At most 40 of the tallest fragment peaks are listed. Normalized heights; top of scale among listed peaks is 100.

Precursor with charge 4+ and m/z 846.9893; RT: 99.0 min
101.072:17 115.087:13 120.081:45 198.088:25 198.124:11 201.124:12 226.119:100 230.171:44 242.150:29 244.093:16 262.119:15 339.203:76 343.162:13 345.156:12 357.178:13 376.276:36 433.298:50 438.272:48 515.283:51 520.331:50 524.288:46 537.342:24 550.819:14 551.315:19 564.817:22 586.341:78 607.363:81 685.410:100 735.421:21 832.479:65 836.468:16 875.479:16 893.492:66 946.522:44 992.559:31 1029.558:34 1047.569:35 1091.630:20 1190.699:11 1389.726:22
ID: (+229.16)-LQDVFNTVGADIIQLPQIVVVGTQSSGK(+229.16)
Estimated confidence: almost certain
Chemical formula: C146[13C]8H256N36[15N]2O46
Monoisotopic mass: 3383.9070 Da
Error: +6.2 ppm
Explained intensity: 86%
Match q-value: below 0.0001
Source protein: Dynamin-1-like protein (Dnm1l, Q8K1M6)
Residues: 11-38
Order not shown by the fragments: L1-D3, V8-D11, I12-I18
Ion assignments: y1 (376.276); y2 (433.298); y3 (520.331); y4 (607.363); y5 (735.421); y6 (836.468); y7 (893.492); y8 (992.559); y9 (1091.630); y10 (1190.699); b3 (586.341); b4 (685.410); b5 (832.479); b6 (946.522); b7 (1047.569); b11 (1389.726); y7-H2O (875.479); b7-H2O (1029.558); internal-PQ-CO (198.124); internal-TV (201.124); internal-PQ (226.119); internal-IQ (242.150); internal-QD (244.093); internal-FN (262.119); internal-QLP (339.203); internal-QDV (343.162); internal-GADI (357.178); internal-PQIV (438.272); internal-PQIVV (537.342); Q immonium (101.072); F immonium (120.081); cleaved tag (230.171)

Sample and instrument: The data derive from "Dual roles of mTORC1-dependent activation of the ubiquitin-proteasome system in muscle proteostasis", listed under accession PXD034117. The sample was sourced from Mus musculus. Experimental condition: material: skeletal muscle. The proteins underwent trypsin digestion. Which instrument? Q Exactive HF.